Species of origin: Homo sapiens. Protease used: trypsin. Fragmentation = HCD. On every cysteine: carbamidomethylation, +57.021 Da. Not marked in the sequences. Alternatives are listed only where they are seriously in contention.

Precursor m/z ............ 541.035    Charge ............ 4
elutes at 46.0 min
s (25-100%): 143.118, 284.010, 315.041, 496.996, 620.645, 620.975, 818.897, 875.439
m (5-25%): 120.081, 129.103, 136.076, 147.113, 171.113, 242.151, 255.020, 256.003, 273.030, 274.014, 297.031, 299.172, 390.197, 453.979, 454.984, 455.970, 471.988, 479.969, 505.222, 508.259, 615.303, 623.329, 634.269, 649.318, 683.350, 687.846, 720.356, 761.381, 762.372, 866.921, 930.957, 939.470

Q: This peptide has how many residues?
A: It has 18 residues.

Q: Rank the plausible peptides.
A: LGIQLDFEKNQLKEDQDK (prob. 99%)

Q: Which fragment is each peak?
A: 120.081 -> imm(F), 129.103 -> y1-18, 143.118 -> a2, 147.113 -> y1, 171.113 -> b2, 299.172 -> internal GIQ, 390.197 -> y3, 505.222 -> y4, 623.329 -> y10^2, 634.269 -> y5, 683.350 -> y17^3, 687.846 -> y11^2, 761.381 -> y12^2, 762.372 -> y6, 818.897 -> y13^2, 866.921 -> y14-17^2, 875.439 -> y7, 930.957 -> y15-17^2, 939.470 -> y15^2

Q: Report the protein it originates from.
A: Structural maintenance of chromosomes protein 1A (SMC1A, Q14683), residues 817 to 834.

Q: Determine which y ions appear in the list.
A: y1, y3, y4, y5, y6, y7, y10, y11, y12, y13, y15 and y17.

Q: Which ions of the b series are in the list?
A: b2.